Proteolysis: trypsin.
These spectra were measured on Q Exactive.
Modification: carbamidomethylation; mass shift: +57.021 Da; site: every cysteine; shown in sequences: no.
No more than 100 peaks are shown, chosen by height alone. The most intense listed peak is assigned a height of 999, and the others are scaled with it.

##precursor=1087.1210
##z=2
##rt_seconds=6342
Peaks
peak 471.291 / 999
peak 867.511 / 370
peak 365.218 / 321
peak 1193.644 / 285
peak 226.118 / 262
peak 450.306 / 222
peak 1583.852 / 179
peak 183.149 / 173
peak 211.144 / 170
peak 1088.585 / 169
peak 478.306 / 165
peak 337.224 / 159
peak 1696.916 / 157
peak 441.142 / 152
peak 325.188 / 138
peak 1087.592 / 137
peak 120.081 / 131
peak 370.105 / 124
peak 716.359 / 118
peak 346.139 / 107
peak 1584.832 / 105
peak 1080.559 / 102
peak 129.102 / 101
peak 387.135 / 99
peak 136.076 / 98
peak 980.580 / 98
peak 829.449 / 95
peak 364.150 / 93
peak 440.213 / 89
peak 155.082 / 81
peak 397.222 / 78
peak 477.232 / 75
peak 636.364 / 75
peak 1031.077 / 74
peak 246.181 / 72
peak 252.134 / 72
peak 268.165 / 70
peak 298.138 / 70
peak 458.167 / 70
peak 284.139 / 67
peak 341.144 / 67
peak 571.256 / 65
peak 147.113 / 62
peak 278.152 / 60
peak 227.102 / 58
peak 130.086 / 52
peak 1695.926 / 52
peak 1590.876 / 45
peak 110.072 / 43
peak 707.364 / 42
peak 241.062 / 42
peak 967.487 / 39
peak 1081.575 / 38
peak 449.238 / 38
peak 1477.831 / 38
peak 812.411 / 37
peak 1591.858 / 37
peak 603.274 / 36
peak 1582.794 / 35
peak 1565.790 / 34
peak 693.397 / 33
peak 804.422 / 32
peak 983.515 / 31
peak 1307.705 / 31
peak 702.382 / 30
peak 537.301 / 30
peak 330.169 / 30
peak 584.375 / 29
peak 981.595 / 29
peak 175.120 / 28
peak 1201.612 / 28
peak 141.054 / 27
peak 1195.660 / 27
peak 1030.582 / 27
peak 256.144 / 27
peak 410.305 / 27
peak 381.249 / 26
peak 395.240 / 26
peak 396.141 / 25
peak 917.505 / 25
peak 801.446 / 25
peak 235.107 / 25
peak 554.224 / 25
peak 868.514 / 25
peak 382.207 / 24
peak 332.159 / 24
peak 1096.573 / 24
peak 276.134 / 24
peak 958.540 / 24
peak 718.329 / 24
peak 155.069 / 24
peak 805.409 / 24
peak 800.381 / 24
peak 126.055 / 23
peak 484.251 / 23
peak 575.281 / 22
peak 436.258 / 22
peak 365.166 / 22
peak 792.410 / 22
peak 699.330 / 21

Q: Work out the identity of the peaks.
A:
  147.113 y1 +K
  246.181 y2 +V
  471.291 y4 +PQ
  584.375 y5 +I
  867.511 y7 +PW
  980.580 y8 +L
  1695.926 y14
  1030.582 y18 2+
  211.144 b2 +LP
  365.218 b4 +PG
  478.306 b5 +L
  917.505 b9
  1080.559 b10 +Y
  1193.644 b11 +I
  129.102 y1-H2O
  130.086 y1-NH3
  183.149 a2
  337.224 a4
  450.306 a5
  252.134 internal PPG
  268.165 internal PGL
  325.188 internal PQV
  341.144 internal PEN
  397.222 internal LPW
  440.213 internal PENV
  603.274 internal PENVY
  716.359 internal PENVYI
  136.076 immonium Y
  868.514 y7 isotope

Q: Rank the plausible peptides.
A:
* LPPGLPENVYILPWIPQVK | near certain

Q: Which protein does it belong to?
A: UDP-glucuronosyltransferase 1-1 isoform X1 (LOC107965199, A0A7M7ITZ0), residues 332 to 350.

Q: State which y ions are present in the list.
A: y1, y2, y4, y5, y7, y8, y14 and y18.

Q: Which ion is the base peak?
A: The m/z 471.291 peak is y4, meaning the last 4 residues (PQVK), charge 1+.